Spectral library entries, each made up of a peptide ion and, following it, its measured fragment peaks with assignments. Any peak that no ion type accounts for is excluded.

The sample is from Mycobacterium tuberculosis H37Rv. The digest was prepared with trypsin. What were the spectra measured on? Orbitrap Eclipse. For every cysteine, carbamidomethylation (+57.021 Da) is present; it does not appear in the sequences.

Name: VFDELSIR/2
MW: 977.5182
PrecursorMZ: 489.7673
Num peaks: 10
120.081 100 imm. F
158.093 6 y1-NH3
175.119 38 y1
219.150 38 a2
271.177 6 y2-NH3
288.204 7 y2
375.236 9 y3
617.364 24 y5
732.391 99 y6
879.460 49 y7
Probability correct: 0.99

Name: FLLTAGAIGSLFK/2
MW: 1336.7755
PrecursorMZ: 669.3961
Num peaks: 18
120.081 70 imm. F
129.102 8 y1-H2O
233.165 100 a2
242.151 10 int GAI
261.160 63 b2
294.182 13 y2
299.172 6 int GAIG
407.263 6 y3
494.298 12 y4
551.321 27 y5
656.376 8 b7-H2O
664.404 20 y6
735.439 8 y7
792.464 58 y8
863.500 49 y9
964.548 68 y10
1059.626 10 y11-H2O
1077.635 43 y11
Probability correct: 0.99

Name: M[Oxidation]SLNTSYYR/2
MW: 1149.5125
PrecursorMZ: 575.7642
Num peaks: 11
136.075 20 imm. Y
175.119 44 y1
207.079 19 a2
235.074 32 b2
348.159 20 b3
588.278 34 y4
689.327 40 y5
786.348 17 y6-NH3
803.371 100 y6
916.450 46 y7
1003.490 38 y8
Probability correct: 0.99

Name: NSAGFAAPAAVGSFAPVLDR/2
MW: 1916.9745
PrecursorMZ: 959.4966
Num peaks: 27
120.081 18 imm. F
141.102 9 int AP-CO
169.097 7 int AP
171.113 6 int AV
175.119 37 y1
197.128 8 int PV
202.082 10 b2
228.135 6 int AVG
240.134 10 int AAP
255.108 7 b3-H2O
256.092 6 b3-NH3
273.119 10 b3
276.135 8 int AGF
313.115 6 b4-NH3
330.143 9 b4
339.203 6 int PAAV
531.222 7 b6-NH3
599.353 15 y5
670.388 11 y6
904.492 7 y8
961.511 28 y9
1060.578 18 y10
1131.617 15 y11
1202.644 9 y12
1299.708 100 y13
1370.741 21 y14
1441.781 12 y15
Probability correct: 0.99

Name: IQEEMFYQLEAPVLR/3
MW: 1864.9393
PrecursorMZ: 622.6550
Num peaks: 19
120.081 40 imm. F
136.076 100 imm. Y
175.119 59 y1
242.150 11 b2
242.665 12 y4^2+
268.166 11 int APV
387.270 10 y3
390.134 10 int EEM
484.326 42 y4
500.240 15 b4
555.362 51 y5
631.274 13 b5
666.395 12 y6-H2O
684.405 76 y6
778.352 18 b6
780.473 11 y7-NH3
797.491 49 y7
908.513 15 y8-NH3
925.553 13 y8
Probability correct: 0.99

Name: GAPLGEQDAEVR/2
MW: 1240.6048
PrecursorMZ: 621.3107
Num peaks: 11
175.119 16 y1
226.118 13 b3
274.189 12 y2
474.269 14 y4
508.756 8 y9^2+
557.282 79 y10^2+
589.303 8 y5
717.356 20 y6
846.401 9 y7
903.417 100 y8
1016.501 30 y9
Probability correct: 0.99